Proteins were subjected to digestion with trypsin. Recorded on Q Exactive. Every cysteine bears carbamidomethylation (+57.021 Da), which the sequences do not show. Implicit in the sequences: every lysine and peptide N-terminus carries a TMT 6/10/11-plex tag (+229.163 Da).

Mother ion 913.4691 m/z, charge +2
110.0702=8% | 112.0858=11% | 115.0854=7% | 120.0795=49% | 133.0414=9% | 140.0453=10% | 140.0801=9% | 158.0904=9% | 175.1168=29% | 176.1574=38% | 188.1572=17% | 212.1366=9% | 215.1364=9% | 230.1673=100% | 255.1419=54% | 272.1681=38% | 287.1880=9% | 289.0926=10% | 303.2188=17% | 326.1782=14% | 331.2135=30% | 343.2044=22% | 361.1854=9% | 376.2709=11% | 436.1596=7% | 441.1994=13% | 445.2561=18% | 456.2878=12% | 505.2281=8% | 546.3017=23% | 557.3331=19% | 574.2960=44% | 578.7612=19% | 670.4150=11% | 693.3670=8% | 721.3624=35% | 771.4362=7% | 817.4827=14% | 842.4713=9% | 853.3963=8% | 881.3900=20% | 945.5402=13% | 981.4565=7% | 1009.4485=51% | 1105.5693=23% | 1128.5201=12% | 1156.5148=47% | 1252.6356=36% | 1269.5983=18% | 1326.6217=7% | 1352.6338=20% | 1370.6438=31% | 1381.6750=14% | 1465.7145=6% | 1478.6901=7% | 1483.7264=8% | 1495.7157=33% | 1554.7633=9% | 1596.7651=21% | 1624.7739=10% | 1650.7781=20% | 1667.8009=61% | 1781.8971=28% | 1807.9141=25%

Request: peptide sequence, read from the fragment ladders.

Precursor neutral mass is 1824.924 Da (m/z 913.4691, charge state 2+).

For the y series, read from the C-terminus and start from water plus a proton (19.018):
y1 175.1168: +156.0990 = R
y2 272.1681: +97.0513 = P
y3 343.2044: +71.0363 = A
y4 456.2878: +113.0834 = L/I
y5 557.3331: +101.0453 = T
y6 670.4150: +113.0819 = L/I
y7 817.4827: +147.0677 = F
y8 945.5402: +128.0575 = Q
y9 1105.5693: +160.0291 = C(+57.02)
y10 1252.6356: +147.0663 = F
y11 1381.6750: +129.0394 = E
y12 1495.7157: +114.0407 = N
Step from the last y ion to MH+: 330.22 = T with the terminal +229.16

Here is the b series, read from the N-terminus and starting from a proton (1.007):
b1 331.2135: +330.2062 = T with the terminal +229.16
b2 445.2561: +114.0426 = N
b3 574.2960: +129.0399 = E
b4 721.3624: +147.0664 = F
b5 881.3900: +160.0276 = C(+57.02)
b6 1009.4485: +128.0585 = Q
b7 1156.5148: +147.0663 = F
b8 1269.5983: +113.0835 = L/I
b9 1370.6438: +101.0455 = T
b10 1483.7264: +113.0826 = L/I
b11 1554.7633: +71.0369 = A
Difference between MH+ less water and the last b ion: 253.16 = a gap, perhaps P + R

The peptide TNEFCQFITLAPR is the match, with a theoretical mass of 1824.940 Da. These steps cannot tell L from I.

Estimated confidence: 0.99
Peak identities: tag ion = 230.1673, y2-NH3 = 255.1419, b6 = 1009.4485, F immonium = 120.0795, b7 = 1156.5148, b3 = 574.2960, y2 = 272.1681, y10 = 1252.6356, b4 = 721.3624, y12 = 1495.7157, b9 = 1370.6438, b1 = 331.2135, y1 = 175.1168, y9 = 1105.5693, a3 = 546.3017, y3 = 343.2044, b5 = 881.3900, b9-H2O = 1352.6338, y5 = 557.3331, b2 = 445.2561, b8 = 1269.5983, a1 = 303.2188, y7 = 817.4827, y11 = 1381.6750, y3-NH3 = 326.1782, y8 = 945.5402, a7 = 1128.5201, y4 = 456.2878, y6 = 670.4150, R-NH3 immonium = 112.0858, internal CQ = 289.0926, C(cam) immonium = 133.0414, b11 = 1554.7633, y1-NH3 = 158.0904, internal IT = 215.1364, a5 = 853.3963, a4 = 693.3670, b10 = 1483.7264, a6 = 981.4565, internal FCQ = 436.1596, y12-NH3 = 1478.6901, b10-H2O = 1465.7145